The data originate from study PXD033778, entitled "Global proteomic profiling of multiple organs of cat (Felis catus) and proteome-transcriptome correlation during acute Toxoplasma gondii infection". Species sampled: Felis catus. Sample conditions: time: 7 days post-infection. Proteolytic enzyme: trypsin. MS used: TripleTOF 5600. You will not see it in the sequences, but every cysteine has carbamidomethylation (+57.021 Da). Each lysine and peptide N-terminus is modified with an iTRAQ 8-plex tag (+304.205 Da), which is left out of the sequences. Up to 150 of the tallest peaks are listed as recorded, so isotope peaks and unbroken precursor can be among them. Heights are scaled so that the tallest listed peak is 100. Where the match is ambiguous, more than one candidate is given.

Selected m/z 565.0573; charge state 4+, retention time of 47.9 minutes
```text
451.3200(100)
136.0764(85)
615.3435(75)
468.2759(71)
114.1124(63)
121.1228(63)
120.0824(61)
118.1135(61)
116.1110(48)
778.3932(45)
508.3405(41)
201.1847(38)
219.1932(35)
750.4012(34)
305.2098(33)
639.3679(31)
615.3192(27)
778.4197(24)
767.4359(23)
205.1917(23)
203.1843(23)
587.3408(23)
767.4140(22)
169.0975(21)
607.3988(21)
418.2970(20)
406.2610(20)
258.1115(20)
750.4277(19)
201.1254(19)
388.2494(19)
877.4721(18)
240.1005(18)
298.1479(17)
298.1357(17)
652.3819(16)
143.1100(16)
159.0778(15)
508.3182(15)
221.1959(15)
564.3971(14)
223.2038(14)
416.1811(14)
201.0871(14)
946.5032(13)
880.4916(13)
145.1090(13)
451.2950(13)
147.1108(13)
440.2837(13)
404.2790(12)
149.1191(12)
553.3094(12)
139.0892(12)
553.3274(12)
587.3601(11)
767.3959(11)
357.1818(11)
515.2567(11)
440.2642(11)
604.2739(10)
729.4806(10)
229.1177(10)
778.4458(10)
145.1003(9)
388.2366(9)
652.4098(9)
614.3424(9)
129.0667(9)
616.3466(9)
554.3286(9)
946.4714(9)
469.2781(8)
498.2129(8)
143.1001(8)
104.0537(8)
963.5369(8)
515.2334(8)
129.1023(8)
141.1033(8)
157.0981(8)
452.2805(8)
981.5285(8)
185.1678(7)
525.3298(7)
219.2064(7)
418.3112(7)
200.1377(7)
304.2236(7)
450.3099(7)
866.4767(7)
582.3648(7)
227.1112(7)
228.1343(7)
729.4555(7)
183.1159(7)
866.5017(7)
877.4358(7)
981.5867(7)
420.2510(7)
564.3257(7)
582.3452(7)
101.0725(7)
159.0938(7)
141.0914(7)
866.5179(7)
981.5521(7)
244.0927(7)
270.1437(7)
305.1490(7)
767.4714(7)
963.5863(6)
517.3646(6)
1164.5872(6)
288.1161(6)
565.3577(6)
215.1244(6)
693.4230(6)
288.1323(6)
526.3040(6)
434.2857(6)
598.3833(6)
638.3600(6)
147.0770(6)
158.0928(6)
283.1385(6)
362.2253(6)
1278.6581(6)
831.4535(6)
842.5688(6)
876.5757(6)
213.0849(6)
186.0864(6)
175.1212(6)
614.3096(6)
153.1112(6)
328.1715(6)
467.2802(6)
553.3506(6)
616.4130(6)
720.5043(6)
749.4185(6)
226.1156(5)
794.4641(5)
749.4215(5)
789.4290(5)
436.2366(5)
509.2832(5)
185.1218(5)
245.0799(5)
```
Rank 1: YFYVSAEQVVQGMK (0.99)
Molecular formula: C90[13C]14H161N23[15N]2O28S | Precursor error: -3.2 ppm | Explained intensity: 38% | Protein: Thioredoxin domain-containing protein 12 (TXNDC12, A0ABI7YSH7) | Residues: 139-152
Fragment ions:
| m/z | ion |
|---|---|
| 104.0537 | immonium M |
| 114.1124 | reporter ion |
| 116.1110 | reporter ion |
| 118.1135 | reporter ion |
| 121.1228 | reporter ion |
| 136.0764 | immonium Y |
| 288.1161 | SAE internal |
| 305.2098 | cleaved tag |
| 434.2857 | y1-NH3 |
| 440.2837 | a1 |
| 451.3200 | y1 |
| 468.2759 | b1 |
| 469.2781 | b1+i |
| 582.3648 | y2 |
| 587.3408 | a2 |
| 615.3435 | b2 |
| 616.3466 | b2+i |
| 638.3600 | y9-H2O^2 |
| 639.3679 | y3 |
| 750.4012 | a3 |
| 767.4359 | y4 |
| 778.4197 | b3 |
| 866.5017 | y5 |
| 877.4721 | b4 |
| 946.5032 | b5-H2O |
| 1164.5872 | b7 |